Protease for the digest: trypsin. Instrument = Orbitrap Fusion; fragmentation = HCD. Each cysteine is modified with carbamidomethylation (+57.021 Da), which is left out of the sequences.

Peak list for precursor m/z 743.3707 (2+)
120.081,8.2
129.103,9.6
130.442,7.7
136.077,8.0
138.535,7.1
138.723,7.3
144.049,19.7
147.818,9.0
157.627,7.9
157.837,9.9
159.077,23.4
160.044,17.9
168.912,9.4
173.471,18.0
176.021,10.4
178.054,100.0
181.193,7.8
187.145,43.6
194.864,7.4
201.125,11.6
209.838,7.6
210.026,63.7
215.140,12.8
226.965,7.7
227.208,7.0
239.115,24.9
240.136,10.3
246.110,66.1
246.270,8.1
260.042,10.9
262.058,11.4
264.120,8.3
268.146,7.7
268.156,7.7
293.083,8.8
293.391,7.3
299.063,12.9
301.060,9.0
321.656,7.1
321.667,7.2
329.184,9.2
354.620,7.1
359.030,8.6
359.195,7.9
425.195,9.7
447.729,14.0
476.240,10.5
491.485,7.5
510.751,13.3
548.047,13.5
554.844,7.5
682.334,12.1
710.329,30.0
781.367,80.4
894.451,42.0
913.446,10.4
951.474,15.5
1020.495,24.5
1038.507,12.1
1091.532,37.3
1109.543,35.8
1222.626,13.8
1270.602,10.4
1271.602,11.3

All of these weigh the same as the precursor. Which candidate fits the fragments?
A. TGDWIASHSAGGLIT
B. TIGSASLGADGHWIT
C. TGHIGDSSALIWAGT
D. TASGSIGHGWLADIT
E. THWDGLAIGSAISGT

E: THWDGLAIGSAISGT. Matches (b and y ions) = 1 for A, 3 for B, 2 for C, 0 for D and 12 for E.

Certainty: high
Peak assignments:
781.367 b7
246.110 y3-H2O
894.451 b8
1091.532 b11-H2O
1109.543 b11
710.329 b6
239.115 b2
1020.495 b10-H2O
159.077 y2-H2O
951.474 b9
447.729 b8(2+)
1222.626 b12
510.751 b10-H2O(2+)
682.334 a6
1038.507 b10
201.125 internal IS
476.240 b9(2+)
425.195 b3
329.184 internal AIGS
264.120 y3
359.195 y4-H2O